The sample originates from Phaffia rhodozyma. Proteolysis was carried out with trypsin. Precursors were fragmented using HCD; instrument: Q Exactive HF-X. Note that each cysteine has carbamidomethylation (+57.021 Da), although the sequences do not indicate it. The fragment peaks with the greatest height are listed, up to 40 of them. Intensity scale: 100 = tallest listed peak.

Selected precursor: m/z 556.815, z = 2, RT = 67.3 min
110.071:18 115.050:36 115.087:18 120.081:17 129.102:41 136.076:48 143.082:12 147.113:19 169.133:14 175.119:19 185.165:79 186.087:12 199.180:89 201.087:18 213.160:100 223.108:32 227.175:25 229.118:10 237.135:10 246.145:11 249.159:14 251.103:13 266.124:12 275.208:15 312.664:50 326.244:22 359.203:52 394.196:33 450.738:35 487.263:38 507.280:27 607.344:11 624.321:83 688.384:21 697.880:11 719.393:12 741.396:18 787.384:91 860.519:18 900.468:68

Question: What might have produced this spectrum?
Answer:
1. VLLYHQPSR [high, 99%]

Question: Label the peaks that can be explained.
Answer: 213.16 b2; 787.38 y6; 199.18 internal LL-CO; 624.32 y5; 185.17 a2; 900.47 y7; 359.20 y3; 312.66 y5^2; 136.08 imm Y; 487.26 y4; 450.74 y7^2; 394.20 y6^2; 507.28 y8^2; 227.18 internal LL; 326.24 b3; 175.12 y1; 110.07 imm H; 266.12 internal HQ

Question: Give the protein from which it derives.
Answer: Pre-mrna branch site protein p14 (A0A0F7SJC5), residues 77 to 85.

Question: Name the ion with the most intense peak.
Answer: The ion at m/z 213.160 is b2, corresponding to the first 2 residues (VL), charge 1+.

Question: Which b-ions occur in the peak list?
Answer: b2 and b3.

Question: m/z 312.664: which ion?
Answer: That's y5^2 at m/z 312.664, in other words the last 5 residues (HQPSR), charge 2+.